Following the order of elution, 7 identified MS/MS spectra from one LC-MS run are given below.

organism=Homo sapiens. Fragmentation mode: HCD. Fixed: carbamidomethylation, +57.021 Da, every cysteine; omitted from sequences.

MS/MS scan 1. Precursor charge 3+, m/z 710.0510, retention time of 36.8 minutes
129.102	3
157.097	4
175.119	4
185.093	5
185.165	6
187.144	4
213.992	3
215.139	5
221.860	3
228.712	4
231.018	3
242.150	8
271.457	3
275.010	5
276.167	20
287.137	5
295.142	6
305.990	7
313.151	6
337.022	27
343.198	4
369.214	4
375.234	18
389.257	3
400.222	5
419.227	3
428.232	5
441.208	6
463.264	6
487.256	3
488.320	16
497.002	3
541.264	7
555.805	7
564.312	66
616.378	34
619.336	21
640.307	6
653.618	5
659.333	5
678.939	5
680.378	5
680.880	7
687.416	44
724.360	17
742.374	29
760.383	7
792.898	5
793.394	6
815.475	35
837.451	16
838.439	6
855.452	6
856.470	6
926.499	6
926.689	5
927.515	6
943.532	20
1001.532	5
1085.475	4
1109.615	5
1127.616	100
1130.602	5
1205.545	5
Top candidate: LGQTSTATIQPSQQAQIVTR
Confidence: secure, 99%
Not ruled out: none
Modified residues: none; Molecular formula: C89H154N28O32; Monoisotopic mass: 2127.1284 Da; From protein: TOX high mobility group box family member 4 (TOX4, O94842); Position in protein: 402-421
What each peak is:
1127.616 y10
564.312 y10^2+
687.416 y6
815.475 y7
616.378 y5
742.374 b8-H2O
619.336 y11-H2O^2+
276.167 y2
943.532 y8
375.234 y3
488.320 y4
242.150 internal-IQ
760.383 b8
555.805 y10-NH3^2+
463.264 y8-H2O^2+
855.452 b9-H2O
295.142 internal-QPS-H2O
313.151 internal-QPS
926.499 y8-NH3
441.208 internal-QPSQ
640.307 internal-PSQQAQ
400.222 b4
1109.615 y10-H2O
659.333 b7
1001.532 b10
185.093 internal-PS
215.139 internal-TI
287.137 internal-GQT
175.119 y1
157.097 internal-PS-CO
343.198 internal-TIQ
187.144 internal-TI-CO
487.256 b5

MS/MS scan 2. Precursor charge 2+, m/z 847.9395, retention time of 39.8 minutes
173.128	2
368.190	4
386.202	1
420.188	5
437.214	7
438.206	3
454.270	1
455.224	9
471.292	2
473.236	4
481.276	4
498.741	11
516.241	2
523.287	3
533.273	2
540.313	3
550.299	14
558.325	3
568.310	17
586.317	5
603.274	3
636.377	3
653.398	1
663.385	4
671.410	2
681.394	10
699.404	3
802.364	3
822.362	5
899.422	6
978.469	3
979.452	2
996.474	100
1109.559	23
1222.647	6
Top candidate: SLGGGTILPPAQSPEDR
Confidence: probable, 90%
Not ruled out: none
Modified residues: none; Molecular formula: C72H119N21O26; Monoisotopic mass: 1693.8635 Da; From protein: TOX high mobility group box family member 4 (TOX4, O94842); Position in protein: 156-172
What each peak is:
996.474 y9
1109.559 y10
568.310 b7-H2O
498.741 y9^2+
681.394 b8-H2O
455.224 b6-H2O
899.422 y8
1222.647 y11
586.317 b7
473.236 b6
558.325 a7
699.404 b8
978.469 y9-H2O
802.364 y7
603.274 y5
979.452 y9-NH3
671.410 a8
516.241 y4
173.128 a2

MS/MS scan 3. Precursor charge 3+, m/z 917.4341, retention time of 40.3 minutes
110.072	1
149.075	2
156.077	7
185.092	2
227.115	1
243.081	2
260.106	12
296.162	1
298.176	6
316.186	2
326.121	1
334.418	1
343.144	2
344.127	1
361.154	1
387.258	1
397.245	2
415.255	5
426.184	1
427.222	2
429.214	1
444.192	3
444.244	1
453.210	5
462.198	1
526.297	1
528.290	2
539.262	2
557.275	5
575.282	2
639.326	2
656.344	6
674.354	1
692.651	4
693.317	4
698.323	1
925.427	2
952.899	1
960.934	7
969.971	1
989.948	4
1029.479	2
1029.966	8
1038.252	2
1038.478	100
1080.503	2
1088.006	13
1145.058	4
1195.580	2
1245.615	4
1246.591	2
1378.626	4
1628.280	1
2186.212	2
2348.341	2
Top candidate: MQTTLVPPTVESSPERPMNNSPEAH via the M+1 peak
Confidence: probable, 90%
Not ruled out: none
Modified residues: none; Molecular formula: C115H185N33O41S2; Monoisotopic mass: 2748.2847 Da; From protein: TOX high mobility group box family member 4 (TOX4, O94842); Position in protein: 503-527
What each peak is:
1038.478 y19^2+
1088.006 y20^2+
260.106 b2
1029.966 y19-NH3^2+
156.077 y1
656.344 b6-H2O
298.176 internal-PTV
557.275 b5-H2O
453.210 y4
415.255 internal-TTLV
989.948 y18^2+
1245.615 y23^2+
1378.626 y12
444.192 b4-H2O
575.282 b5
243.081 b2-NH3
1029.479 y19-H2O^2+
427.222 internal-PTVE
316.186 internal-TTL
343.144 b3-H2O
185.092 internal-SP
361.154 b3
462.198 b4
344.127 b3-NH3
110.072 imm(H)
674.354 b6
444.244 internal-QTTL
227.115 y2
296.162 internal-PPT

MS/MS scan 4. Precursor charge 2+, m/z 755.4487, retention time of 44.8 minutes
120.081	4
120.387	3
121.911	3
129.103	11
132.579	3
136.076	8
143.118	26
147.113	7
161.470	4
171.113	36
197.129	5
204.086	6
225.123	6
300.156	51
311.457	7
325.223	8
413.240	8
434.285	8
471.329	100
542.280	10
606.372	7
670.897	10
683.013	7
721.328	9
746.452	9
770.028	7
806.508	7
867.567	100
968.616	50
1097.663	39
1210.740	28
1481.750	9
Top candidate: GLELETPSLVPVKK
Confidence: secure, 99%
Not ruled out: none
Modified residues: none; Molecular formula: C69H120N16O21; Monoisotopic mass: 1508.8814 Da; From protein: Serine/threonine-protein phosphatase 1 regulatory subunit 10 (PPP1R10, Q96QC0); Position in protein: 212-225
What each peak is:
867.567 y8
471.329 y4
300.156 b3
968.616 y9
1097.663 y10
171.113 b2
1210.740 y11
143.118 a2
129.103 y1-H2O
542.280 b5
434.285 y8^2+
413.240 b4
325.223 internal-PVK
147.113 y1
197.129 internal-VP

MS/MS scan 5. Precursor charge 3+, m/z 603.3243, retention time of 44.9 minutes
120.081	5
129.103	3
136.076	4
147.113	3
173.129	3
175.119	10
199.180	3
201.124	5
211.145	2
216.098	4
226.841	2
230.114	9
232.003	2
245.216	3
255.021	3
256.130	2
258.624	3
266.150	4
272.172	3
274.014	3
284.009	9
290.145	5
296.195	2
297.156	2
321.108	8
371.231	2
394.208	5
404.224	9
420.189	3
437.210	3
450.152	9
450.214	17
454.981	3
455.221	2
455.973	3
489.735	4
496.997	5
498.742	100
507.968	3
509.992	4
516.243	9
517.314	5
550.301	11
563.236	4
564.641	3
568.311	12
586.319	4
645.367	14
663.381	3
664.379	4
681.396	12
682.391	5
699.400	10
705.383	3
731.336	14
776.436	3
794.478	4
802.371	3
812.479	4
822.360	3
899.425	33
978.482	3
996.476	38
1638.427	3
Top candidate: LSLGGGTILPPAQSPEDR
Confidence: secure, 99%
Not ruled out: none
Modified residues: none; Molecular formula: C78H130N22O27; Monoisotopic mass: 1806.9476 Da; From protein: TOX high mobility group box family member 4 (TOX4, O94842); Position in protein: 155-172
What each peak is:
498.742 y9^2+
996.476 y9
899.425 y8
450.214 y8^2+
731.336 y6
568.311 b7-H2O
681.396 b8-H2O
175.119 y1
699.400 b8
516.243 y4
394.208 internal-PPAQ
201.124 b2
290.145 y2
489.735 y9-H2O^2+
216.098 internal-QS
266.150 internal-PPA
812.479 b9
586.319 b7
794.478 b9-H2O
802.371 y7
258.624 y4^2+
173.129 a2
296.195 b3-H2O
371.231 b4
297.156 internal-PAQ
211.145 internal-LP

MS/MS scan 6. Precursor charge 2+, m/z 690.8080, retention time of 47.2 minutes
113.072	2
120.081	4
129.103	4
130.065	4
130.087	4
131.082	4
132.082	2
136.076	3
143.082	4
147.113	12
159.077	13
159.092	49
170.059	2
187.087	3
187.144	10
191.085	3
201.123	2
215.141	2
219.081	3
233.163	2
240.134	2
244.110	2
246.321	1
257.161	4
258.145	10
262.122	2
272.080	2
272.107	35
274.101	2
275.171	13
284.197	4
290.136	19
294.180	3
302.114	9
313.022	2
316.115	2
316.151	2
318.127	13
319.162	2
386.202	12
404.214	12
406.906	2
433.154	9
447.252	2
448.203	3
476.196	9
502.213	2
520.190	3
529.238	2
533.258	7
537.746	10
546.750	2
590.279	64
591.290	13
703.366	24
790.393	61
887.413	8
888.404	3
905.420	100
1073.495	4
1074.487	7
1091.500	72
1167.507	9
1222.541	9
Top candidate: ASMWDSLGEEQK
Confidence: secure, 99%
Not ruled out: none
Modified residues: none; Molecular formula: C58H89N15O22S; Monoisotopic mass: 1379.6027 Da
What each peak is:
905.420 y8
1091.500 y9
590.279 y5
790.393 y7
159.092 imm(W)
272.107 b3-H2O
703.366 y6
159.077 b2
275.171 y2
318.127 internal-MW
386.202 y3-H2O
147.113 y1
404.214 y3
258.145 y2-NH3
537.746 y9-NH3^2+
302.114 internal-WD
1222.541 y10
476.196 b4
433.154 internal-MWD
887.413 y8-H2O
533.258 y4
129.103 y1-H2O
131.082 a2
257.161 y2-H2O
130.087 y1-NH3
1073.495 y9-H2O
191.085 internal-SM-CO
448.203 a4
219.081 internal-SM
262.122 a3
316.151 internal-DSL
316.115 internal-GEE
201.123 internal-SL

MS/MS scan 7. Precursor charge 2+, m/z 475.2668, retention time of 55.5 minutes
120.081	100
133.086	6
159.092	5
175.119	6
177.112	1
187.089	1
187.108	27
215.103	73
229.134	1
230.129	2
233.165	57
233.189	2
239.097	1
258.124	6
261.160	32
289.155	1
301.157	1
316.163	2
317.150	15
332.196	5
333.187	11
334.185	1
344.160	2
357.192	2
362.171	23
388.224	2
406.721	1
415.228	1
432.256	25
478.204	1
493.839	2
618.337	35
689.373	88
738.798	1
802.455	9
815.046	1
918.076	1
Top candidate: FLAWVASR
Confidence: secure, 99%
Not ruled out: none
Modified residues: none; Molecular formula: C46H68N12O10; Monoisotopic mass: 948.5181 Da; From protein: TOX high mobility group box family member 4 (TOX4, O94842); Position in protein: 605-612
What each peak is:
120.081 imm(F)
689.373 y6
233.165 a2
618.337 y5
261.160 b2
432.256 y4
333.187 y3
802.455 y7
258.124 internal-AW
175.119 y1
332.196 b3
159.092 imm(W)
230.129 internal-AW-CO
316.163 y3-NH3
357.192 internal-AWV
301.157 y5-NH3^2+
415.228 y4-NH3